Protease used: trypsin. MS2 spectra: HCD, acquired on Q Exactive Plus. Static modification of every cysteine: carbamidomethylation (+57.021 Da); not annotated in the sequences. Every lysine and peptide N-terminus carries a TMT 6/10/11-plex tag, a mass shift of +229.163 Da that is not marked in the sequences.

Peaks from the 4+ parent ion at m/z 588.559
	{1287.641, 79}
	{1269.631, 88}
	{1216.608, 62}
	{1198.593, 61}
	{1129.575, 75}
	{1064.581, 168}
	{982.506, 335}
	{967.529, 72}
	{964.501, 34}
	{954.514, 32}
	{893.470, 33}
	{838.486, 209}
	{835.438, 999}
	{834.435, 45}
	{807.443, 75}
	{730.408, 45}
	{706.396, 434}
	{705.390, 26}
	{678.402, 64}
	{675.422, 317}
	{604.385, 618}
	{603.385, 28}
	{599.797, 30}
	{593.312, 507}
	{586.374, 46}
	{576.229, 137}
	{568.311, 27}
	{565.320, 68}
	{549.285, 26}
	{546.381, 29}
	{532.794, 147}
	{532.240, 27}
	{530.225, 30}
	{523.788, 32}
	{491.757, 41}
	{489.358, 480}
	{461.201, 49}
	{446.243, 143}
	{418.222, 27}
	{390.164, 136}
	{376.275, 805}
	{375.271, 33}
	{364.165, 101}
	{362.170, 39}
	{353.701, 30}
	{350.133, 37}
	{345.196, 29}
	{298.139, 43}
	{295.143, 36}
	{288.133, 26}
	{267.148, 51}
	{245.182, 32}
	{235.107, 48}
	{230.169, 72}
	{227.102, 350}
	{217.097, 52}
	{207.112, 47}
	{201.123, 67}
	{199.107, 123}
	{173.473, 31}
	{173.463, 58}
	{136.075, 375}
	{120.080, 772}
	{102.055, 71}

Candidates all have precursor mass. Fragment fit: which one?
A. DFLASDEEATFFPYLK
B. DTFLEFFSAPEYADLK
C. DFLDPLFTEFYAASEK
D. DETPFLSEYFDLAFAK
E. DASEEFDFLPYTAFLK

B, i.e. DTFLEFFSAPEYADLK.

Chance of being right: 0.99
What each peak is:
- 102.055: E immonium
- 120.080: F immonium
- 136.075: Y immonium
- 199.107: internal PE-CO
- 207.112: internal FS-CO
- 217.097: internal FS-H2O
- 227.102: internal PE
- 230.169: whole tag
- 235.107: internal FS
- 245.182: y2 2+
- 267.148: internal FF-CO
- 295.143: internal FF
- 298.139: internal APE
- 345.196: b1
- 350.133: internal YAD
- 376.275: y1
- 390.164: internal PEY
- 446.243: b2
- 461.201: internal APEY
- 489.358: y2
- 523.788: y7-H2O 2+
- 532.794: y7 2+
- 565.320: a3
- 568.311: y8 2+
- 576.229: internal PEYAD
- 586.374: y3-H2O
- 593.312: b3
- 604.385: y3
- 675.422: y4
- 678.402: a4
- 706.396: b4
- 807.443: a5
- 835.438: b5
- 838.486: y5
- 954.514: a6
- 964.501: b6-H2O
- 967.529: y6
- 982.506: b6
- 1064.581: y7
- 1129.575: b7
- 1198.593: b8-H2O
- 1216.608: b8
- 1269.631: b9-H2O
- 1287.641: b9